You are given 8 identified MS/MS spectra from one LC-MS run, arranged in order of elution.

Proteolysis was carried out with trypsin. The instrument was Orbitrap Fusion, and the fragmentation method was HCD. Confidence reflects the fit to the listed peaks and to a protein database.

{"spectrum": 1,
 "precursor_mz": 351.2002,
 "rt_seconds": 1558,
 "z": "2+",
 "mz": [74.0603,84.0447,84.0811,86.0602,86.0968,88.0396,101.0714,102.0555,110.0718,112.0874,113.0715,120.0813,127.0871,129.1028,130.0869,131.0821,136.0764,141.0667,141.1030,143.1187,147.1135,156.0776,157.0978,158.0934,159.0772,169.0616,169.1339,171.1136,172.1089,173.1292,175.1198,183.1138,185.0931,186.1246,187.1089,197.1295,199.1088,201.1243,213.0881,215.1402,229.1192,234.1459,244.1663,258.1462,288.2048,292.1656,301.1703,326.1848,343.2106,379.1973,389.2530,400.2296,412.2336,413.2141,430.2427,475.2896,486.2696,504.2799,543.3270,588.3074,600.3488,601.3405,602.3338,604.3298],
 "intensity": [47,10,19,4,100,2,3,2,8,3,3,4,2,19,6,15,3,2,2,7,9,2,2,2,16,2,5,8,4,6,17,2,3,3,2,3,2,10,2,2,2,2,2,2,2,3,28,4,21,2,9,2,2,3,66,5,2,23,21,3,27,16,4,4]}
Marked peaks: 175.12 [y1+] | 343.21 [y3+] | 430.24 [y4+] | 543.33 [y5+] | 600.35 [y6+] | 159.08 [b2+] | 158.09 [y1-NH3+] | 326.18 [y3-NH3+] | 412.23 [y4-H2O+] | 413.21 [y4-NH3+] | 292.17 [y6-NH3++] | 141.07 [b2-H2O+] | 74.06 [a1+] | 131.08 [a2+] | 244.17 [a3+] | 143.12 [internal GI-CO] | 157.10 [internal SP-CO] | 171.11 [internal GI] | 173.13 [internal IS-CO] | 183.11 [internal IS-H2O] | 185.09 [internal SP] | 201.12 [internal IS] | 258.15 [internal GIS] | 86.10 [Imm-L/I] | 112.09 [Imm-R-NH3]
Possible sequences:
  TGISPAR - 0.99
Precursor error: -1.3 ppm
Observed mass: 700.386 Da
Order taken from the database: P5-A6

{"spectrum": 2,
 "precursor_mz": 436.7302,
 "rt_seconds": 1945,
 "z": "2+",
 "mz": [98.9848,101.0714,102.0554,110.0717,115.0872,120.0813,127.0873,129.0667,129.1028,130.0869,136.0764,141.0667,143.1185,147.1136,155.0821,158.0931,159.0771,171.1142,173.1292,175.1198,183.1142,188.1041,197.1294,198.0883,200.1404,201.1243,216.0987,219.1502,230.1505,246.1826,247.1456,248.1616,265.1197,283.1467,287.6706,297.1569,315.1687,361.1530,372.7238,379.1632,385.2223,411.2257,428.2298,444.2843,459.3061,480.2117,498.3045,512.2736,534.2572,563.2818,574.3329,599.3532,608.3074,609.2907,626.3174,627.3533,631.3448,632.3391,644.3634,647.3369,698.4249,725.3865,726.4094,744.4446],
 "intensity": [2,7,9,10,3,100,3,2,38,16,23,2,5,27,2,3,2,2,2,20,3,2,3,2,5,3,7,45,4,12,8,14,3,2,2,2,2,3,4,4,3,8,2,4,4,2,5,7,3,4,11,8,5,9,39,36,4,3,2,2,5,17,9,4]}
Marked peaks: 147.11 [y1+] | 248.16 [y2+] | 411.23 [y3+] | 512.27 [y4+] | 626.32 [y5+] | 725.39 [y6+] | 247.15 [b2+] | 129.10 [y1-H2O+] | 130.09 [y1-NH3+] | 230.15 [y2-H2O+] | 608.31 [y5-H2O+] | 609.29 [y5-NH3+] | 219.15 [a2+] | 188.10 [internal NT-CO] | 198.09 [internal NT-H2O] | 216.10 [internal NT] | 265.12 [internal TY] | 297.16 [internal VNT-H2O] | 315.17 [internal VNT] | 361.15 [internal NTY-H2O] | 379.16 [internal NTY] | 480.21 [internal NTYT] | 120.08 [Imm-F] | 136.08 [Imm-Y]
Possible sequences:
  FVNTYTK - 0.99
Precursor error: +2.2 ppm
Observed mass: 871.446 Da
Order taken from the database: none

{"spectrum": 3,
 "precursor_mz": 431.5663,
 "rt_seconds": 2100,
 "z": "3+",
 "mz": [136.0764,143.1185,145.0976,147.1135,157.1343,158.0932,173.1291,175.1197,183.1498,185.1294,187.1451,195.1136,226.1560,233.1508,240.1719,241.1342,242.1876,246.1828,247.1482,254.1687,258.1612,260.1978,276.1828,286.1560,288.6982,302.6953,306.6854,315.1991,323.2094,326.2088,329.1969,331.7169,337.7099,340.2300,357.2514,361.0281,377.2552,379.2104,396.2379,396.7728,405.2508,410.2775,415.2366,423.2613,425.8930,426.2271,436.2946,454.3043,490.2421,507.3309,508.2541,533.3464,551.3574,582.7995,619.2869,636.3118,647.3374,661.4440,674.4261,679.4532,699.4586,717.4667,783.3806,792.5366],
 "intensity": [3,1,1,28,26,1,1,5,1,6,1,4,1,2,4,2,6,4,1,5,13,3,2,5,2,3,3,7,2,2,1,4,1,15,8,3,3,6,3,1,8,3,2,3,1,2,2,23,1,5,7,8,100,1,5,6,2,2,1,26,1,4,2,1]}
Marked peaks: 175.12 [y1+] | 379.21 [y3+] | 508.25 [y4+] | 636.31 [y5+] | 783.38 [y6+] | 582.80 [y9++] | 329.20 [b5++] | 158.09 [y1-NH3+] | 490.24 [y4-H2O+] | 619.29 [y5-NH3+] | 396.24 [b3-NH3+] | 247.15 [b4-NH3++] | 425.89 [p-NH3+++] | 426.23 [p-NH3+++ isotope]
Possible sequences:
  KRQPFQEGFR - 0.90
Precursor error: -1.1 ppm
Observed mass: 1291.677 Da
Order taken from the database: R2-P4, G8-F9

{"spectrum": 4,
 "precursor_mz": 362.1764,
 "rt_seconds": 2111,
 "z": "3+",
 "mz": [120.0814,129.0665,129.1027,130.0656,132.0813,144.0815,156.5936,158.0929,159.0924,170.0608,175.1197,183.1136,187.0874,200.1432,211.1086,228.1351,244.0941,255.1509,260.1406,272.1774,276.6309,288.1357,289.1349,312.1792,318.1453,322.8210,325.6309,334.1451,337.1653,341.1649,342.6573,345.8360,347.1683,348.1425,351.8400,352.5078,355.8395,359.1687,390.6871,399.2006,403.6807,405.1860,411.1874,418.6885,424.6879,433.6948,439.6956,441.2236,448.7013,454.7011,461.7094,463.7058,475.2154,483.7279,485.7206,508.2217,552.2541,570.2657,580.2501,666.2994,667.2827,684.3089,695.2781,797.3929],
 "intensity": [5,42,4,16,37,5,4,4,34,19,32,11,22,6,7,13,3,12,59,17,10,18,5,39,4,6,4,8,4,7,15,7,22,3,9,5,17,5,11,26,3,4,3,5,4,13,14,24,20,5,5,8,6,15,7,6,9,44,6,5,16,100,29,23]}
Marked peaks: 175.12 [y1+] | 312.18 [y2+] | 156.59 [y2++] | 441.22 [y3+] | 570.27 [y4+] | 684.31 [y5+] | 342.66 [y5++] | 797.39 [y6+] | 399.20 [y6++] | 288.14 [b2+] | 158.09 [y1-NH3+] | 552.25 [y4-H2O+] | 276.63 [y4-H2O++] | 666.30 [y5-H2O+] | 667.28 [y5-NH3+] | 334.15 [y5-NH3++] | 390.69 [y6-NH3++] | 483.73 [y7-NH3++] | 260.14 [a2+] | 228.14 [internal LN] | 244.09 [internal NE] | 159.09 [Imm-W]
Possible sequences:
  TWLNEEHR - 0.99
Precursor error: -2.2 ppm
Observed mass: 1083.507 Da
Order taken from the database: T1-W2

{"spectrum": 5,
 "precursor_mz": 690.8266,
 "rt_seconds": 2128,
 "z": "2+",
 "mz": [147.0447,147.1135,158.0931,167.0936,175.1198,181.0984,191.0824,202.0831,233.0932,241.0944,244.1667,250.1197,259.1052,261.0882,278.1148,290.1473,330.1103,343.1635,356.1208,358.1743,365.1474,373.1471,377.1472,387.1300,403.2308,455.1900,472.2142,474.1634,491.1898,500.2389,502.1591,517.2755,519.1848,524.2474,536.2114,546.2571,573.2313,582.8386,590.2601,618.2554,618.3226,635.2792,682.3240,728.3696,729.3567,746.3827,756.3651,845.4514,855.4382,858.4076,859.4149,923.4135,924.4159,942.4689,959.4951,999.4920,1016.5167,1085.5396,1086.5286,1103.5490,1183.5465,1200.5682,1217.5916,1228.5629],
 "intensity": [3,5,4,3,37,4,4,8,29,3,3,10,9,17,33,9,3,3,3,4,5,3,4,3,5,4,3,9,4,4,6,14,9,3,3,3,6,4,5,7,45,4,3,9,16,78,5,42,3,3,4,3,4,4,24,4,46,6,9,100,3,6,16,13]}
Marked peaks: 175.12 [y1+] | 290.15 [y2+] | 403.23 [y3+] | 517.28 [y4+] | 618.32 [y5+] | 746.38 [y6+] | 845.45 [y7+] | 959.50 [y8+] | 1016.52 [y9+] | 1103.55 [y10+] | 1217.59 [y11+] | 278.11 [b2+] | 365.15 [b3+] | 536.21 [b5+] | 635.28 [b6+] | 158.09 [y1-NH3+] | 728.37 [y6-H2O+] | 729.36 [y6-NH3+] | 942.47 [y8-NH3+] | 999.49 [y9-NH3+] | 1085.54 [y10-H2O+] | 1086.53 [y10-NH3+] | 1200.57 [y11-NH3+] | 261.09 [b2-NH3+] | 519.18 [b5-NH3+] | 618.26 [b6-NH3+] | 250.12 [a2+] | 682.32 [p-NH3++] | 202.08 [internal NS] | 241.09 [internal NSG-H2O] | 259.11 [internal NSG] | 343.16 [internal NLD] | 358.17 [internal SGNV] | 373.15 [internal NSGN]
Possible sequences:
  YNSGNVQTNLDR - 0.99
Precursor error: -3.1 ppm
Observed mass: 1379.639 Da
Order taken from the database: none

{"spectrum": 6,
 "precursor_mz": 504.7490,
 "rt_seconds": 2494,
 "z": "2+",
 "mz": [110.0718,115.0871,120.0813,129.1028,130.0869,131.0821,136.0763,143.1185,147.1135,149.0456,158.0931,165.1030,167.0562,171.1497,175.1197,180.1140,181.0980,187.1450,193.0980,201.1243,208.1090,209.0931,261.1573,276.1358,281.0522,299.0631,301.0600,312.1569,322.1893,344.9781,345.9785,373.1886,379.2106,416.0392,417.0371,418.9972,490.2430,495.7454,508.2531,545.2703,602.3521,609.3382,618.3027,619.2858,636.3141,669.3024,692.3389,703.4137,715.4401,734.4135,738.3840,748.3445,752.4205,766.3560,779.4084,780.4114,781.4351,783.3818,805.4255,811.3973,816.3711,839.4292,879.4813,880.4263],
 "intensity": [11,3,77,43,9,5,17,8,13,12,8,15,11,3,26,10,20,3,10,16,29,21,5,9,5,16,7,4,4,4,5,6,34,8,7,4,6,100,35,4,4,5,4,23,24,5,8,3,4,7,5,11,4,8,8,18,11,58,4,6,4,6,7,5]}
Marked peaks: 175.12 [y1+] | 322.19 [y2+] | 379.21 [y3+] | 508.25 [y4+] | 636.31 [y5+] | 783.38 [y6+] | 373.19 [b3+] | 158.09 [y1-NH3+] | 490.24 [y4-H2O+] | 618.30 [y5-H2O+] | 619.29 [y5-NH3+] | 766.36 [y6-NH3+] | 208.11 [b2-H2O+] | 209.09 [b2-NH3+] | 669.30 [b6-H2O+] | 816.37 [b7-H2O+] | 495.75 [p-H2O++] | 276.14 [internal FQ] | 120.08 [Imm-F]
Possible sequences:
  QPFQEGFR - 0.99
Precursor error: +1.0 ppm
Observed mass: 1007.483 Da
Order taken from the database: Q1-P2

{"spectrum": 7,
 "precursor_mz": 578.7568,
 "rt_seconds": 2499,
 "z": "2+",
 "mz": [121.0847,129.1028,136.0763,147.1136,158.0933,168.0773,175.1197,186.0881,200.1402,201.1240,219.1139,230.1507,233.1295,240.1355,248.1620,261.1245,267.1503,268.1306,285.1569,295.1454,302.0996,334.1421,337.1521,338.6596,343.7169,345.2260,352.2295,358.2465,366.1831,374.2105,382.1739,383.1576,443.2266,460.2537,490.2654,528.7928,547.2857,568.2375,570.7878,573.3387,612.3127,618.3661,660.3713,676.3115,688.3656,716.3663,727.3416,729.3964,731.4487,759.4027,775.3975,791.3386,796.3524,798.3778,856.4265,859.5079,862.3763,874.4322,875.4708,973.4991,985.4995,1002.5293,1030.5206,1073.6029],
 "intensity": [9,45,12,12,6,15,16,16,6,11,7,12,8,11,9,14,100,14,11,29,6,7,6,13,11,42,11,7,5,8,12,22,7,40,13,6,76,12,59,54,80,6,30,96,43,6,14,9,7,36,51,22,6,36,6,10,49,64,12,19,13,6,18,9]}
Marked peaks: 175.12 [y1+] | 676.31 [y5+] | 338.66 [y5++] | 791.34 [y6+] | 862.38 [y7+] | 295.15 [b2+] | 366.18 [b3+] | 158.09 [y1-NH3+] | 612.31 [y5-CH4SO+] | 727.34 [y6-CH4SO+] | 798.38 [y7-CH4SO+] | 267.15 [a2+] | 334.14 [internal FAD]
Possible sequences:
  FFADPEM[Oxidation]QR - 0.99
Precursor error: -2.5 ppm
Observed mass: 1155.499 Da
Order taken from the database: P5-Q8
Probably co-isolated: KTKPYIQVDIGGGQTK, 3+, precursor 578.32. Ions: 147.11 [y1+] | 230.15 [b2+] | 248.16 [y2+] | 358.25 [b3+] | 490.27 [y5+] | 547.29 [y6+] | 618.37 [b5+] | 660.37 [y7+] | 731.45 [b6+] | 775.40 [y8+] | 859.51 [b7+] | 1002.53 [y10+] | 1073.60 [b9+]

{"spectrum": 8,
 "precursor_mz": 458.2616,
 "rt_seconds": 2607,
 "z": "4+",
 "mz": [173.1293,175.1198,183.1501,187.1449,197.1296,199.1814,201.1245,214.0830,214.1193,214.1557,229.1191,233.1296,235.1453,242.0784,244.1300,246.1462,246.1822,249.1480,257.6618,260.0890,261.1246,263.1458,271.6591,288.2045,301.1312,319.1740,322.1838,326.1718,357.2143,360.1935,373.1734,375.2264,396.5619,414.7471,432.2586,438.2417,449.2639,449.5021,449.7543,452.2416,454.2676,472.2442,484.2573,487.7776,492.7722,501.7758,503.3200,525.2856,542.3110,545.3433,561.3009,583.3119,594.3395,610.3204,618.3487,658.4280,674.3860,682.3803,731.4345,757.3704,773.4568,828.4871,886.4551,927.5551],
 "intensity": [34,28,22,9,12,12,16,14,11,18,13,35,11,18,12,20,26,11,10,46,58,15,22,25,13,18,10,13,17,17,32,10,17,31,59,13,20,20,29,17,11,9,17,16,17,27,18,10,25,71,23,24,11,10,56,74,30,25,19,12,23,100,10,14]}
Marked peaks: 246.18 [y2+] | 375.23 [y3+] | 503.32 [y4+] | 618.35 [y5+] | 731.43 [y6+] | 828.49 [y7+] | 414.75 [y7++] | 927.56 [y8+] | 594.34 [y10++] | 396.56 [y10+++] | 542.31 [b4+] | 271.66 [b4++] | 322.18 [b5++] | 452.24 [b7++] | 501.78 [b8++] | 357.21 [y3-H2O+] | 525.29 [b4-NH3+] | 263.15 [b4-NH3++] | 886.46 [b7-NH3+] | 492.77 [b8-H2O++] | 326.17 [internal PID] | 360.19 [internal PYV] | 373.17 [internal DKE] | 454.27 [internal PIDK] | 472.24 [internal DKEV] | 583.31 [internal PIDKE] | 682.38 [internal PIDKEV]
Possible sequences:
  KIYHTPYVPIDKEVK - 0.99
Precursor error: +4.7 ppm
Observed mass: 1829.017 Da
Order taken from the database: K1-H4, P6-Y7, V14-K15